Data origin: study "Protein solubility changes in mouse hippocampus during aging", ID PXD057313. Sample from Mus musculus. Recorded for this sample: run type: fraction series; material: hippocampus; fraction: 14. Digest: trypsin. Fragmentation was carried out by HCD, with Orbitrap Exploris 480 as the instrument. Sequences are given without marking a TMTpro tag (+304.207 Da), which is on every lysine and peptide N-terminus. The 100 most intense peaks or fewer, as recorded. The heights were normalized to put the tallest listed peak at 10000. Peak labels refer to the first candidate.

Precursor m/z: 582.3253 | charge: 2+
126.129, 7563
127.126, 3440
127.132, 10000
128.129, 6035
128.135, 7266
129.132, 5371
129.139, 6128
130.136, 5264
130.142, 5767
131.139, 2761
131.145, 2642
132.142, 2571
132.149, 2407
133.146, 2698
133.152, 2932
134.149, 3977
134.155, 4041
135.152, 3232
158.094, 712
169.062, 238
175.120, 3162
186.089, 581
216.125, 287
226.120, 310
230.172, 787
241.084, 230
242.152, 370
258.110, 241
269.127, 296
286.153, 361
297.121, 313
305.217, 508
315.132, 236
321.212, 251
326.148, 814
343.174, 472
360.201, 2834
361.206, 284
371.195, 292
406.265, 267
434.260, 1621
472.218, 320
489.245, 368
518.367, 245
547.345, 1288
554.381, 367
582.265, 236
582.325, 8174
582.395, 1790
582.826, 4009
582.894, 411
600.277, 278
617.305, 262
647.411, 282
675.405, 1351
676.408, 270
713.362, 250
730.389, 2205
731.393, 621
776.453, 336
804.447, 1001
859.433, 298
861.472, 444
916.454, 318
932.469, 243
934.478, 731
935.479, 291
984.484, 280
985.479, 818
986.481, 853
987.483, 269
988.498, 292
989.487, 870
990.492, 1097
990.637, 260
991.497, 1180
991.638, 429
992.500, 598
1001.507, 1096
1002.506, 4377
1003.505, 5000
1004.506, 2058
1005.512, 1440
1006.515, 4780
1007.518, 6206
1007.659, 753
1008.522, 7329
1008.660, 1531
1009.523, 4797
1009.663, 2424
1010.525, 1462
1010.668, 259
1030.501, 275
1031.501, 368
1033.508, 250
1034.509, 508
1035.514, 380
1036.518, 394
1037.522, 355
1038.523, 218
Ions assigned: [(175.120, "y_1 +R"), (360.201, "y_3 +GQ"), (489.245, "y_4 +E"), (617.305, "y_5 +Q"), (730.389, "y_6 +L"), (434.260, "b_1 +E"), (547.345, "b_2 +L"), (675.405, "b_3 +Q"), (804.447, "b_4 +E"), (861.472, "b_5 +G"), (158.094, "y_1-NH3"), (286.153, "y_2-NH3"), (343.174, "y_3-NH3"), (472.218, "y_4-NH3"), (600.277, "y_5-NH3"), (713.362, "y_6-NH3"), (406.265, "a_1"), (647.411, "a_3"), (776.453, "a_4"), (582.325, "prec(2+)"), (297.121, "int. QEG-H2O"), (315.132, "int. QEG"), (371.195, "int. LQE"), (305.217, "cleaved tag"), (126.129, "reporter"), (127.126, "reporter"), (127.132, "reporter"), (128.129, "reporter"), (128.135, "reporter"), (129.132, "reporter"), (129.139, "reporter"), (130.136, "reporter"), (130.142, "reporter"), (131.139, "reporter"), (131.145, "reporter"), (132.142, "reporter"), (132.149, "reporter"), (133.146, "reporter"), (133.152, "reporter"), (134.149, "reporter"), (134.155, "reporter"), (135.152, "reporter"), (361.206, "y_3+i"), (582.826, "prec(2+)+i"), (676.408, "b_3+i"), (731.393, "y_6+i")]
Match: ELQEGQR
Estimated confidence: 0.99
Close rivals: none
Mods: only the fixed ones
Calculated mass: 1162.6267 Da
Error: +8.0 ppm
Explained intensity: 65%
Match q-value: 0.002
Taxon: Mus musculus
Neutral mass: 1162.636 Da